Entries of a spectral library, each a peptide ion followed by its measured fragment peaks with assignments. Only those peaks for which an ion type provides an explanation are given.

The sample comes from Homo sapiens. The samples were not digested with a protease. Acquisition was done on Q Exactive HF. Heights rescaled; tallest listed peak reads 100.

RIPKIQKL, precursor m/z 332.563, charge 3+
<peaks>
(70.07, 67) "P immonium"
(84.04, 5) "Q-17 immonium"
(84.08, 42) "K-17 immonium"
(86.10, 100) "L/I immonium"
(101.07, 3) "Q immonium"
(112.09, 5) "R-17 immonium"
(129.11, 3) "a_1"
(132.10, 8) "y_1"
(226.15, 10) "int(PK)"
(242.15, 4) "int(IQ)"
(242.20, 19) "a_2"
(243.17, 2) "y_2-17"
(248.17, 2) "b_4^2+"
(253.17, 3) "b_2-17"
(257.16, 4) "int(QK)"
(260.20, 11) "y_2"
(270.19, 39) "b_2"
(295.71, 4) "b_5-18^2+"
(304.72, 2) "b_5^2+"
(339.25, 2) "a_3"
(367.25, 3) "b_3"
(370.25, 6) "y_3-18"
(371.23, 7) "y_3-17"
(388.26, 3) "y_3"
(432.79, 2) "b_7^2+"
(495.34, 13) "b_4"
(501.34, 2) "y_4"
(580.43, 4) "a_5"
(590.41, 1) "b_5-18"
(608.42, 2) "b_5"
(736.48, 2) "b_6"
</peaks>
Chance of being right: 99%